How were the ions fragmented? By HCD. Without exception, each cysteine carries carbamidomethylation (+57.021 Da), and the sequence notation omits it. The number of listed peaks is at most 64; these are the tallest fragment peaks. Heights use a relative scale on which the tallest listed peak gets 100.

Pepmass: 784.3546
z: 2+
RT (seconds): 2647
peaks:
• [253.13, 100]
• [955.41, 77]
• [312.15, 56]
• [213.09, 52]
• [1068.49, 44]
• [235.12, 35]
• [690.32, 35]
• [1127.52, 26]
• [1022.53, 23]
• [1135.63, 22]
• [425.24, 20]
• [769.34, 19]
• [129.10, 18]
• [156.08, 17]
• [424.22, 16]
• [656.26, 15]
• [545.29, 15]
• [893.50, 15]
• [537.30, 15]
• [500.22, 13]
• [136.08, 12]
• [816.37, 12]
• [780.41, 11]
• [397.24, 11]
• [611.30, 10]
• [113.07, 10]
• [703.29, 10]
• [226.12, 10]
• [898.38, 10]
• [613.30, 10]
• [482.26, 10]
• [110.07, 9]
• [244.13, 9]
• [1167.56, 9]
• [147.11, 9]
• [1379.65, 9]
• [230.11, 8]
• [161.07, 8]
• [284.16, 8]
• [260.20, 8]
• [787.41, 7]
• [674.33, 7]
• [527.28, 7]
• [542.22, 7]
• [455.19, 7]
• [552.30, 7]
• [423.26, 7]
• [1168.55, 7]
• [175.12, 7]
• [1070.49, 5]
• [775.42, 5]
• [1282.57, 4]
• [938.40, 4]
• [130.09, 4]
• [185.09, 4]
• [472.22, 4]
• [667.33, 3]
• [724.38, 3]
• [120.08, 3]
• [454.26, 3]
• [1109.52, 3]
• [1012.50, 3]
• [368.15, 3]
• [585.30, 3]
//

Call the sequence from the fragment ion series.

The precursor's neutral mass is 1566.695 Da, given m/z 784.3546 and charge 2+.

y series | from C-terminus | start H2O + H+ (19.018):
y1 156.08: +137.06 = H
y2 253.13: +97.05 = P
y3 368.15: +115.02 = D
y4 455.19: +87.04 = S
y5 542.22: +87.03 = S
y6 656.26: +114.04 = N
y7 769.34: +113.08 = L/I
y8 898.38: +129.04 = E
y9 955.41: +57.03 = G
y10 1068.49: +113.08 = L/I
y11 1167.56: +99.07 = V
y12 1282.57: +115.01 = D
What remains between the final y ion and the whole peptide (MH+)? 285.13 = a gap that fits E + R, or V + W (order open)

b series (read from the N-terminus; start 1.007, a proton):
b ion 500.22: +499.21 = a stretch of undetermined residues
b ion 613.30: +113.08 = L/I

Result: (285.13 Da)DVLGELNSSDPH, incomplete where a mass is shown. Mass does not tell L from I, so L stands for either.

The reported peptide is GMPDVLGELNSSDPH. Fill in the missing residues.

GMP weighs 285.115, for the gap of 285.13.
The peptide's calculated mass is 1566.698 Da.

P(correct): 0.99
Fragment annotation: 110.07 = immonium H, 156.08 = y(1), 161.07 = a(2), 185.09 = int(PD-CO), 213.09 = int(PD), 235.12 = y(2)-H2O, 253.13 = y(2), 312.15 = int(PDV), 368.15 = y(3), 425.24 = int(PDVL), 455.19 = y(4), 472.22 = a(5), 482.26 = int(PDVLG), 500.22 = b(5), 542.22 = y(5), 585.30 = a(6), 611.30 = int(PDVLGE), 613.30 = b(6), 656.26 = y(6), 690.32 = y(13)^2+, 769.34 = y(7), 898.38 = y(8), 938.40 = y(9)-NH3, 955.41 = y(9), 1068.49 = y(10), 1167.56 = y(11), 1282.57 = y(12), 1379.65 = y(13)
Likely co-fragmented peptide: STDELEIIDEYIK [z=2] - 147.11 = y(1), 260.20 = y(2), 423.26 = y(3), 552.30 = y(4), 667.33 = y(5), 780.41 = y(6), 893.50 = y(7), 1022.53 = y(8)